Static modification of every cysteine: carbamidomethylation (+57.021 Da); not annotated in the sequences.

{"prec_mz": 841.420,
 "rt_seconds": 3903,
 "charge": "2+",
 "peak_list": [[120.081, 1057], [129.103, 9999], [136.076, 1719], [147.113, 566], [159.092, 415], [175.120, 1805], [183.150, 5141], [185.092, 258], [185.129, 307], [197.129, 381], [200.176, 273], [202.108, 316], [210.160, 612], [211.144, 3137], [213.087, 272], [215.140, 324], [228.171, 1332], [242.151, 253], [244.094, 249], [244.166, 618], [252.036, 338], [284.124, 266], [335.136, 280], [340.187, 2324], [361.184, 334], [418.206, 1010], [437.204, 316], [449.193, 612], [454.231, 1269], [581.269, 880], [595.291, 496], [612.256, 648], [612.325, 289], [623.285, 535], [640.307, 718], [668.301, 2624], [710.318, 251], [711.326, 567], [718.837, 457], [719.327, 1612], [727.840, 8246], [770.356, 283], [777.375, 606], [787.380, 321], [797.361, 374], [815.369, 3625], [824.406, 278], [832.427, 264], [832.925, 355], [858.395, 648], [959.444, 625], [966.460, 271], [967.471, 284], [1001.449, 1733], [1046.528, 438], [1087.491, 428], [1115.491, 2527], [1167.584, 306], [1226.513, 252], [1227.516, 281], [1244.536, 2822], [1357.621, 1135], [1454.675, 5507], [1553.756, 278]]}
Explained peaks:
175.120: y1+
361.184: y3+
418.206: y4+
581.269: y5+
668.301: y6+
815.369: y7+
1001.449: y8+
1115.491: y9+
1244.536: y10+
1357.621: y11+
1454.675: y12+
727.840: y12++
777.375: y13++
228.171: b2+
797.361: y7-H2O+
1227.516: y10-NH3+
718.837: y12-H2O++
719.327: y12-NH3++
210.160: b2-H2O+
211.144: b2-NH3+
200.176: a2+
197.129: int VP
244.094: int EN
340.187: int PLE
454.231: int PLEN
640.307: int PLENW
787.380: int PLENWF
120.081: Imm-F
136.076: Imm-Y
159.092: Imm-W
Interpretation: KVPLENWFSYGGER, secure
Mods: none
Explained intensity: 64%
Bond coverage: 12 of 13
Measured neutral mass: 1680.825 Da
Order not fixed by the main ion series: G12-E13

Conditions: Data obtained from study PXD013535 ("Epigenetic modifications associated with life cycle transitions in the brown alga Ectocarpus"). The analysed material came from Ectocarpus siliculosus. The sample: strain: Ec32; material: histones from isolated nuclei; extract: acid-extracted histones, SDS-PAGE gel band, protease digest. Proteolysis: trypsin. Data were collected with HCD fragmentation on Q Exactive HF-X.